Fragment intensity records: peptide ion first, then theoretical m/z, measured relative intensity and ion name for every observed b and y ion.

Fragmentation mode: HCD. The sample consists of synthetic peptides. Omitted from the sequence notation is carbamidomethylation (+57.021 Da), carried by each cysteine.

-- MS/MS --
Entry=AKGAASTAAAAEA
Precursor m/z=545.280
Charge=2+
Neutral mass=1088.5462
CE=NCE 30
MZ,Abund,label
200.139,0.085,b2
219.098,0.171,y2
257.161,0.024,b3
290.135,0.159,y3
328.198,0.049,b4
329.680,0.085,b8++
361.172,0.073,y4
365.198,0.427,b9++
399.235,0.073,b5
400.717,0.463,b10++
432.209,0.049,y5
436.235,0.110,b11++
486.267,0.037,b6
500.757,0.085,b12++
587.315,0.134,b7
658.352,0.415,b8
729.389,0.841,b9
800.426,1.000,b10
871.463,0.476,b11
1000.506,0.073,b12

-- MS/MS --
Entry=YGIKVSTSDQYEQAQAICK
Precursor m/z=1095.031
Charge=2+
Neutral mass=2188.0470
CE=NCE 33
MZ,Abund,label
147.113,0.080,y1
221.092,0.130,b2
307.143,1.000,y2
334.176,0.150,b3
420.228,0.310,y3
462.271,0.290,b4
491.265,0.440,y4
540.272,0.030,b10++
561.340,0.730,b5
619.323,0.230,y5
648.372,0.230,b6
690.360,0.330,y6
749.419,0.130,b7
785.873,0.040,b14++
818.419,0.260,y7
836.451,0.030,b8
849.902,0.040,b15++
885.421,0.160,b16++
928.446,0.310,y16++
947.461,0.200,y8
951.478,0.160,b9
1013.499,0.040,y18++
1079.537,0.080,b10
1110.525,0.180,y9
1238.583,0.250,y10
1242.600,0.050,b11
1353.610,0.150,y11
1371.643,0.110,b12
1440.642,0.180,y12
1499.701,0.050,b13
1541.690,0.090,y13
1570.738,0.030,b14
1628.722,0.380,y14
1698.797,0.030,b15
1727.791,0.080,y15

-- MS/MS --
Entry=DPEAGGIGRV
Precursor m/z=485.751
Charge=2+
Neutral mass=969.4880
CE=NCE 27
MZ,Abund,label
118.086,0.050,y1
213.087,0.320,b2
331.209,0.170,y3
342.130,0.530,b3
413.167,0.150,b4
427.212,0.030,b9++
428.238,0.340,y9++
444.293,0.050,y4
470.188,0.050,b5
501.314,0.180,y5
527.210,0.040,b6
558.336,1.000,y6
629.373,0.780,y7
758.416,0.340,y8

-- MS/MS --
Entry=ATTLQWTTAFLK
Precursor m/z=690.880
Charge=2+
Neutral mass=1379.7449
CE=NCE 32
MZ,Abund,label
147.113,0.190,y1
173.092,0.140,b2
260.197,0.170,y2
274.140,0.150,b3
387.224,0.070,b4
407.265,0.190,y3
478.302,0.150,y4
497.771,0.050,y8++
515.282,0.040,b5
579.350,0.210,y5
655.361,0.010,y11++
680.398,0.500,y6
701.362,0.030,b6
802.409,0.020,b7
866.477,1.000,y7
994.536,0.650,y8
1107.620,0.220,y9
1208.667,0.160,y10

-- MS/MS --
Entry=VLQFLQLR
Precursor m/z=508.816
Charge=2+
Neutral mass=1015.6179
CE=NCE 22
MZ,Abund,label
175.119,0.060,y1
213.160,0.470,b2
265.176,0.010,y4++
288.203,0.120,y2
341.218,0.310,b3
402.740,0.590,y6++
416.262,0.190,y3
459.282,0.230,y7++
488.287,0.070,b4
529.346,0.240,y4
601.371,0.050,b5
676.414,0.780,y5
729.429,0.030,b6
804.473,1.000,y6
842.513,0.020,b7
917.557,0.080,y7

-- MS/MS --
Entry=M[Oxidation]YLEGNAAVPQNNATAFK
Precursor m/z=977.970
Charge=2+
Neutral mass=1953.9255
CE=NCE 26
MZ,Abund,label
311.106,0.100,b2
424.190,0.170,b3
553.233,0.030,b4
795.334,0.040,b7
866.371,0.040,b8
965.440,0.100,b9
990.500,1.000,y9
1089.569,0.110,y10
1160.606,0.100,y11
1231.643,0.060,y12
1345.686,0.050,y13
1402.707,0.110,y14
1531.750,0.070,y15

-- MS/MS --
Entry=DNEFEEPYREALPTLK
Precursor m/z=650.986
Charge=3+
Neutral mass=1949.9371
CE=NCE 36
MZ,Abund,label
147.113,0.730,y1
230.077,1.000,b2
260.197,0.560,y2
359.120,0.270,b3
361.245,0.140,y3
458.297,0.740,y4
571.381,0.040,y5
594.343,0.710,y10++
642.419,0.030,y6
658.864,0.390,y11++
723.385,0.480,y12++
771.461,0.030,y7
796.920,0.390,y13++
861.441,0.080,y14++
1187.678,0.200,y10

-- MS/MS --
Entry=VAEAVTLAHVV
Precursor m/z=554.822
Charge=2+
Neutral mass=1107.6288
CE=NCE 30
MZ,Abund,label
118.086,0.150,y1
171.113,1.000,b2
217.155,0.060,y2
300.155,0.450,b3
354.214,0.360,y3
371.193,0.430,b4
425.251,0.390,y4
470.261,0.080,b5
496.282,0.060,b10++
538.335,0.250,y5
639.382,0.750,y6
738.451,0.470,y7
809.488,0.420,y8
892.489,0.080,b9
938.531,0.420,y9
1009.568,0.280,y10

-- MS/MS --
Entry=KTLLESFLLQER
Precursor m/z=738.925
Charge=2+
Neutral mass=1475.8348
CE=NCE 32
MZ,Abund,label
175.119,0.150,y1
230.150,0.150,b2
304.162,0.060,y2
343.234,0.130,b3
432.220,0.130,y3
456.318,0.110,b4
545.304,0.190,y4
585.361,0.090,b5
658.388,0.210,y5
672.393,0.040,b6
805.457,0.250,y6
819.461,0.030,b7
892.489,0.820,y7
932.545,0.060,b8
1021.531,1.000,y8
1045.629,0.040,b9
1134.615,0.700,y9
1247.699,0.610,y10
1302.730,0.020,b11
1348.747,0.540,y11

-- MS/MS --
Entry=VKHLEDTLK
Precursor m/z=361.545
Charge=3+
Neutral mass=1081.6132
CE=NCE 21
MZ,Abund,label
147.113,0.250,y1
183.118,0.040,b3++
228.171,0.050,b2
238.639,0.010,y4++
239.660,0.030,b4++
260.197,0.050,y2
304.182,0.120,b5++
359.703,0.160,y6++
361.245,0.170,y3
365.230,0.150,b3
412.219,0.150,b7++
428.232,0.500,y7++
468.761,0.130,b8++
476.271,0.280,y4
492.280,1.000,y8++
605.314,0.190,y5
607.356,0.020,b5
718.398,0.110,y6
722.383,0.020,b6
823.431,0.110,b7
855.457,0.080,y7

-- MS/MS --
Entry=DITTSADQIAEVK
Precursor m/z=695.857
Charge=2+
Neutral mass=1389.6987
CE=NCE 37
MZ,Abund,label
147.113,0.380,y1
229.118,1.000,b2
246.181,0.530,y2
330.166,0.240,b3
375.224,0.220,y3
431.214,0.020,b4
446.261,0.730,y4
518.246,0.010,b5
559.345,0.240,y5
589.283,0.010,b6
687.404,0.180,y6
802.430,0.280,y7
873.468,0.280,y8
960.500,0.480,y9
1061.547,0.220,y10
1162.595,0.160,y11

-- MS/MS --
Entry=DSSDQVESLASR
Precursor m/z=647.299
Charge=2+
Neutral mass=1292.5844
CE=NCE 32
MZ,Abund,label
175.119,0.150,y1
203.066,0.280,b2
262.151,0.180,y2
290.098,0.040,b3
333.188,0.250,y3
405.125,0.110,b4
446.272,0.120,y4
533.184,0.100,b5
533.304,0.440,y5
632.252,0.040,b6
662.347,1.000,y6
761.415,0.580,y7
889.474,0.190,y8
1004.501,0.160,y9
1091.533,0.090,y10

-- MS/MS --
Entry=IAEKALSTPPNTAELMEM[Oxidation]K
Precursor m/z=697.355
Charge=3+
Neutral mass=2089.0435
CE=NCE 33
MZ,Abund,label
147.113,0.207,y1
185.128,0.333,b2
212.099,0.161,y3++
294.148,0.379,y2
314.171,0.172,b3
423.191,0.207,y3
442.266,0.103,b4
513.303,0.241,b5
554.231,0.345,y4
590.273,0.149,y10++
612.335,0.149,b12++
626.387,0.230,b6
638.799,1.000,y11++
667.315,0.287,y5
713.419,0.115,b7
796.358,0.184,y6
814.467,0.701,b8
867.395,0.207,y7
968.443,0.195,y8
1082.486,0.126,y9
1179.538,0.299,y10
1276.591,0.034,y11

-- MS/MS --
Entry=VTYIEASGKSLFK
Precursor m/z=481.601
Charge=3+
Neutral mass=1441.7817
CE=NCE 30
MZ,Abund,label
147.113,0.310,y1
201.123,0.500,b2
204.136,0.010,y3++
294.181,0.120,y2
364.187,0.010,b3
383.727,0.040,y7++
407.265,0.020,y3
419.245,0.130,y8++
483.766,0.340,y9++
494.297,0.110,y4
540.308,0.620,y10++
621.840,1.000,y11++
672.364,0.450,y12++
679.414,0.160,y6
766.446,0.290,y7
837.483,0.430,y8
949.499,0.060,b9
966.525,0.720,y9
1079.609,0.180,y10